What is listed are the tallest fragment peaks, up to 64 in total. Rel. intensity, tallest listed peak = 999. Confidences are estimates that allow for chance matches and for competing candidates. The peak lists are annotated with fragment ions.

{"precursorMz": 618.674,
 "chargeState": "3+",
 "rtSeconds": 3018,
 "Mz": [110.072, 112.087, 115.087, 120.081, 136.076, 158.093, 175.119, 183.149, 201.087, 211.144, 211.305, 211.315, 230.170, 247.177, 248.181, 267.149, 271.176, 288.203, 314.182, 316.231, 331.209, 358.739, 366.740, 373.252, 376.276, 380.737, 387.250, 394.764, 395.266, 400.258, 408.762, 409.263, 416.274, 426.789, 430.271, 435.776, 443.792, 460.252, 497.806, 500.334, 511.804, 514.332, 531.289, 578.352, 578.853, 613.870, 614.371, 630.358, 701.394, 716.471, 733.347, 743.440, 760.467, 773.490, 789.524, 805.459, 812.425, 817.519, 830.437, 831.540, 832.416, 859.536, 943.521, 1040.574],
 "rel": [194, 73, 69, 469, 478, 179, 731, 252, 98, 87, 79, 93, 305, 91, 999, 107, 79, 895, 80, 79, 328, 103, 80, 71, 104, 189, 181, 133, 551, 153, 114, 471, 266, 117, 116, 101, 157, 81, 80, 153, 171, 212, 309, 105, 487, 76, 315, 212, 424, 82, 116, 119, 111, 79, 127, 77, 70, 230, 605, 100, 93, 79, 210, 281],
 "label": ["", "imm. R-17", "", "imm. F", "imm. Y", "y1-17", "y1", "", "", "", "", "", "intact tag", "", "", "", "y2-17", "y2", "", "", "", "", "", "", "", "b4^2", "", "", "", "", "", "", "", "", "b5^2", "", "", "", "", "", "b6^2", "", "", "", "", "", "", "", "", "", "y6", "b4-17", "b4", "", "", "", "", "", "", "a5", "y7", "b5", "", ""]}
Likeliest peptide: [+229.1629]-RFLNVYVNSEDIR - 99%
Mods: a TMT 6/10/11-plex tag on the N-terminus | Molecular formula: C80[13C]4H133N22[15N]O24 | Intensity explained: 31% | Bond coverage: 6 of 12 | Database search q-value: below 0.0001 | Protein match: Uncharacterized protein (Synpcc7942_1781, Q31MA8) | Location: 55-67 | Species: Synechococcus elongatus | Precursor neutral mass: 1853.000 Da | Order not fixed by the main ion series: R1-N4, N8-D11

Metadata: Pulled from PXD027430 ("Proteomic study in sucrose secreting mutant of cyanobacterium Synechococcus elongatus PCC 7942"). The sample was sourced from Synechococcus elongatus PCC 7942 = FACHB-805. Sample details: strain: PCC 7942. Protease for the digest: trypsin. Instrument | Q Exactive HF.